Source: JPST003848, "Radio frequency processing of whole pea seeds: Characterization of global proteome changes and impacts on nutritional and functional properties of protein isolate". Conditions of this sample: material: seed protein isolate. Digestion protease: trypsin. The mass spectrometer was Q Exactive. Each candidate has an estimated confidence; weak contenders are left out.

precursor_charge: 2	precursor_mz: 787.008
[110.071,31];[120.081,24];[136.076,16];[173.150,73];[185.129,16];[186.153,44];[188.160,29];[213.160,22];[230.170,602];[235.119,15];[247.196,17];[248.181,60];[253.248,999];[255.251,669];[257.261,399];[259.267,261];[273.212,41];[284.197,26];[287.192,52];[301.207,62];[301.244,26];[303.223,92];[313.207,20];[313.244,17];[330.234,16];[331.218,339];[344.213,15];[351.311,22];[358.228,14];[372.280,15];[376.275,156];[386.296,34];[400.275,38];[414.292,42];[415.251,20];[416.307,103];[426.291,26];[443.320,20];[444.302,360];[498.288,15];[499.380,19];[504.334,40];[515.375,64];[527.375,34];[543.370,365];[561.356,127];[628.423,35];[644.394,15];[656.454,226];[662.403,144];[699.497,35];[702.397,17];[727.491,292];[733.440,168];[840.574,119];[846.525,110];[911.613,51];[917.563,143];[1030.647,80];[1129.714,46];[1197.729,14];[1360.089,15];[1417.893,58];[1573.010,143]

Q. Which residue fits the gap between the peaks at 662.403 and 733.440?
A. Gap 71.037: alanine (A), residue mass 71.037.

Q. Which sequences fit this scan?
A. [TMT6plex]-TIVLALATGQK[TMT6plex] (confidence 99%)

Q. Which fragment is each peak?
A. 376.275 y1+, 504.334 y2+, 561.356 y3+, 662.403 y4+, 733.440 y5+, 846.525 y6+, 917.563 y7+, 1030.647 y8+, 1129.714 y9+, 331.218 b1+, 444.302 b2+, 543.370 b3+, 656.454 b4+, 727.491 b5+, 840.574 b6+, 911.613 b7+, 1197.729 b10+, 644.394 y4-H2O+, 415.251 y6-NH3++, 426.291 b2-H2O+, 303.223 a1+, 416.307 a2+, 515.375 a3+, 699.497 a5+, 1573.010 parent+, 185.129 int. LA, 213.160 int. IV, 284.197 int. VLA, 230.170 tag ion

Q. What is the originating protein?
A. Protein transport protein Sec31B (KIW84_075147, A0A9D4ZXQ5, Pisum sativum), residues 714 to 724; number of other genes with the same peptide: 1.

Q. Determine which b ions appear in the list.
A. b1, b2, b3, b4, b5, b6, b7 and b10.

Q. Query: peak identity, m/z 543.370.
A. The peak at m/z 543.370 comes from b3+, that is, the first 3 residues (TIV), charge 1+.

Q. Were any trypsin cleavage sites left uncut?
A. Zero missed sites.